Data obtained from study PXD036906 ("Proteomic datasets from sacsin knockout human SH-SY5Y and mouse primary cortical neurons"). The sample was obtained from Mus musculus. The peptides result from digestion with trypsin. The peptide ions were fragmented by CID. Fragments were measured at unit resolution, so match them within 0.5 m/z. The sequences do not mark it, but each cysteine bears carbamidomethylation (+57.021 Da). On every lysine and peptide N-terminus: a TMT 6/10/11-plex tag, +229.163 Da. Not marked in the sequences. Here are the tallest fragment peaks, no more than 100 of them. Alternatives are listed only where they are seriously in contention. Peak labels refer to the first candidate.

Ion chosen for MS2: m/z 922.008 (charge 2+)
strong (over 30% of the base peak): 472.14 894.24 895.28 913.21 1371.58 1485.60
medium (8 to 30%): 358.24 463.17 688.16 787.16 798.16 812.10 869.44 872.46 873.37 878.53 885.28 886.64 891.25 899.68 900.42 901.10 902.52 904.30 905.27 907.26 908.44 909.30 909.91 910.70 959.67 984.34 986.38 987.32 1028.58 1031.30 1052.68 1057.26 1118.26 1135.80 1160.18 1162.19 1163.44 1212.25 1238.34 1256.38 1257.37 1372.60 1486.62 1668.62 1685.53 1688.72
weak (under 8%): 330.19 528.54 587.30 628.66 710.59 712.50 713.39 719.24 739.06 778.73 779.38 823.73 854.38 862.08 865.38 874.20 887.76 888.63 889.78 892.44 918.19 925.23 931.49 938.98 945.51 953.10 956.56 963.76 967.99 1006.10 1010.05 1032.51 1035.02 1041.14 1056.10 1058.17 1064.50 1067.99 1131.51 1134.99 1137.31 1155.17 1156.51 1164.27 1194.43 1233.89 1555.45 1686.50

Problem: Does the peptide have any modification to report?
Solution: No reportable modification.

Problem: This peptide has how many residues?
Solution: Residue count: 13.

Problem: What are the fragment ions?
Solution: 330.19 (a1); 358.24 (b1); 472.14 (b2); 587.30 (y4); 688.16 (y5); 787.16 (y6); 812.10 (b5); 900.42 (y7-H2O); 907.26 (b6-H2O); 913.21 (p-H2O++); 925.23 (b6); 1031.30 (y8); 1137.31 (b8-H2O); 1238.34 (b9-H2O); 1256.38 (b9); 1257.37 (b9 iso1); 1371.58 (y11); 1372.60 (y11 iso1); 1485.60 (y12); 1486.62 (y12 iso1); 1668.62 (b12)

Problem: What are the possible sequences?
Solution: QNPNELMVTWILR
Est. probability: 0.99